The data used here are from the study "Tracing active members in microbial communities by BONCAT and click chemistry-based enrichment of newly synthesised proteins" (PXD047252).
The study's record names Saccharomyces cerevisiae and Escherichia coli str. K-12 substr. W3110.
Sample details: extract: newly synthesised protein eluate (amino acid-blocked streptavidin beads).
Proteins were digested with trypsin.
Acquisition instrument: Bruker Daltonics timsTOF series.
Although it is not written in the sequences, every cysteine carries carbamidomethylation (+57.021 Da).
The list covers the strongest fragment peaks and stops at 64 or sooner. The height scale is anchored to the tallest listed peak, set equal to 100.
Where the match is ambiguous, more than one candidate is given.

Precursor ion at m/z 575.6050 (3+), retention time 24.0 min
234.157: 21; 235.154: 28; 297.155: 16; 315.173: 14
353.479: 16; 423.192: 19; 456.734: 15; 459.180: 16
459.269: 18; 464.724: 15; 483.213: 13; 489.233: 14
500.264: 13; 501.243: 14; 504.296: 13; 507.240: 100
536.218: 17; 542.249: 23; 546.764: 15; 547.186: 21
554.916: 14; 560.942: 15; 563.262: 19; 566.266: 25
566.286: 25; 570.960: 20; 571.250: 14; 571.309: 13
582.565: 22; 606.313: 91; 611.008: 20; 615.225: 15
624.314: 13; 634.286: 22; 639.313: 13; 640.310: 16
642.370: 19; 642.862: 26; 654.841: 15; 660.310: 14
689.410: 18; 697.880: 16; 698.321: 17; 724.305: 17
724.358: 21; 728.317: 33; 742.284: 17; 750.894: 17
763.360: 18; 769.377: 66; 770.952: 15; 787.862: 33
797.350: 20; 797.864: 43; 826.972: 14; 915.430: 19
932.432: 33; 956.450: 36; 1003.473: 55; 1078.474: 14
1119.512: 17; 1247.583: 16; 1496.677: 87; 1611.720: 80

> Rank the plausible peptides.
LDSYDKAYYVGTDSK (0.99)

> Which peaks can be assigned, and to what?
y5 (507.240), y6 +V (606.313), y7 +Y (769.377), y8 +Y (932.432), y9 +A (1003.473), y10^2+ +K (566.286), y13 +SYD (1496.677), y14 +D (1611.720), b8 (956.450), b9 +Y (1119.512), y5-H2O (489.233), y14-H2O^2+ (797.350), y14-NH3^2+ (797.864)

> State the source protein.
D-galactose/methyl-galactoside binding periplasmic protein MglB (mglB, P0AEE5, Escherichia coli), residues 122 to 136.

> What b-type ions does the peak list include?
b8 and b9.

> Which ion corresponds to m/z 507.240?
Ion y5 is the peak at m/z 507.240: the last 5 residues (GTDSK), charge 1+.